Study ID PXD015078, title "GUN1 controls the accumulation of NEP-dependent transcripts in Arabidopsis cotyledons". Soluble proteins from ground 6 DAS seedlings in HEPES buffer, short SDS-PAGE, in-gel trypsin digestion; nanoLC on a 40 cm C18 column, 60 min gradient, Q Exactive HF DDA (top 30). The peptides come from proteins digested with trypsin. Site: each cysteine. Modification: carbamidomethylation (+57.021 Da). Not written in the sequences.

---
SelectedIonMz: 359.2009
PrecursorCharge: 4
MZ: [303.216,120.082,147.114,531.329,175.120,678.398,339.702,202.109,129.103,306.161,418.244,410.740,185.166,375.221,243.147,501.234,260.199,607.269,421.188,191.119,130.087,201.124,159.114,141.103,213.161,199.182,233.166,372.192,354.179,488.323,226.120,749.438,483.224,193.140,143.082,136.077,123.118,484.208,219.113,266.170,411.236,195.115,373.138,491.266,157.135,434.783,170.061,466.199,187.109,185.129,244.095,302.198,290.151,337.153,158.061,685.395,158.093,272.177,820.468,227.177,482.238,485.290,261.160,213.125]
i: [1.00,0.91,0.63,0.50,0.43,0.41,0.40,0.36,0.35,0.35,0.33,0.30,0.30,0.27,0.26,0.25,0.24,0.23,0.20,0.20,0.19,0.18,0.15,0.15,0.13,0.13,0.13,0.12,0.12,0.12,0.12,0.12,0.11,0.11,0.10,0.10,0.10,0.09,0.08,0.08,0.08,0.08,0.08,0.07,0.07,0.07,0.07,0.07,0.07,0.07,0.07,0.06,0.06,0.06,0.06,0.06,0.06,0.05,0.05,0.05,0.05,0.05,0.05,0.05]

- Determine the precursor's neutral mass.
  1432.774 Da, the result of (m/z minus 1.00728) times 4.

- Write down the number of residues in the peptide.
  The peptide has 12 residues.

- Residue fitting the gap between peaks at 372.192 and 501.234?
  The difference is 129.042, which corresponds to glutamate (E), residue mass 129.043.

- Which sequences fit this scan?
  KNEEIAAFLDKR [0.99]

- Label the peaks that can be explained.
  y2 (303.22) | immonium F (120.08) | y4 (531.33) | y1 (175.12) | y5 (678.40) | y5 2+ (339.70) | y3 (418.24) | y7 2+ (410.74) | y6 2+ (375.22) | b2 (243.15) | b4 (501.23) | int AF-CO (191.12) | int FL-CO (233.17) | b3 (372.19) | b3-H2O (354.18) | b2-NH3 (226.12) | y6 (749.44) | b4-H2O (483.22) | int AA (143.08) | b4-NH3 (484.21) | int AF (219.11) | y4 2+ (266.17) | int NEE (373.14) | int IA-CO (157.14) | int IA (185.13) | int NE (244.10) | int AAF (290.15) | y1-NH3 (158.09) | y7 (820.47) | int FL (261.16)

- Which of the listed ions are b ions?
  b2, b3 and b4.

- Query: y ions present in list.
  y1, y2, y3, y4, y5, y6 and y7.

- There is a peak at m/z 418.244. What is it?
  m/z 418.244 = y3; the last 3 residues (DKR), charge 1+.

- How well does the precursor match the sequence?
  Expected m/z 359.1991; deviation +4.9 ppm.